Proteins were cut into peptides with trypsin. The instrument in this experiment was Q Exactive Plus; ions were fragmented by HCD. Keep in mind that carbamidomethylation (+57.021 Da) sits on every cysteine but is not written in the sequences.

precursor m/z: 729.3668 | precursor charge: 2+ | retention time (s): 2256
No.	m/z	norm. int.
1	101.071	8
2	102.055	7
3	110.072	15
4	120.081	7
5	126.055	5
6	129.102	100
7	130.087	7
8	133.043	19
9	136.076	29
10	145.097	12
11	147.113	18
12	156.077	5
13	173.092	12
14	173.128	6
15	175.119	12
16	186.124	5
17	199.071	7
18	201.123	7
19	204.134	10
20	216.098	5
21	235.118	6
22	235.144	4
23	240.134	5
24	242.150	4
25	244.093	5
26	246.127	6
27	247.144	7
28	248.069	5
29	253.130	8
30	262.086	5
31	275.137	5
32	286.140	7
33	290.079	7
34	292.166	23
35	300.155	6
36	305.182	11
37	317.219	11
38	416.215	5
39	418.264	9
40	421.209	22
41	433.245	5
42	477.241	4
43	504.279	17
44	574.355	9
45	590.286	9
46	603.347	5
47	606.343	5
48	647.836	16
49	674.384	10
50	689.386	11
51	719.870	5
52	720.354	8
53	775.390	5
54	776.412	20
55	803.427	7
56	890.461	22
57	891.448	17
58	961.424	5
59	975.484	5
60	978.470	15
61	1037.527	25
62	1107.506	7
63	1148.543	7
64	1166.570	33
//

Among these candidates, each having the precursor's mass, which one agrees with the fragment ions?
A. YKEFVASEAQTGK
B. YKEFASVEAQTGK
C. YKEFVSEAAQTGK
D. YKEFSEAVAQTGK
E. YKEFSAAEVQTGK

Choice D, YKEFSEAVAQTGK. Matches among the b and y ions: 12 for A, 11 for B, 11 for C, 14 for D and 11 for E.

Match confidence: 0.99
Peak labels: immonium Q 101.071, immonium E 102.055, immonium F 120.081, y1-H2O 129.102, y1-NH3 130.087, immonium Y 136.076, y1 147.113, y2-H2O 186.124, y2 204.134, int AVA 242.150, b2-NH3 275.137, b2 292.166, int EAV 300.155, y3 305.182, y4-NH3 416.215, b3 421.209, y4 433.245, y5 504.279, y6 603.347, y12 2+ 647.836, y7 674.384, y8 803.427, y9 890.461, y10 1037.527, y11 1166.570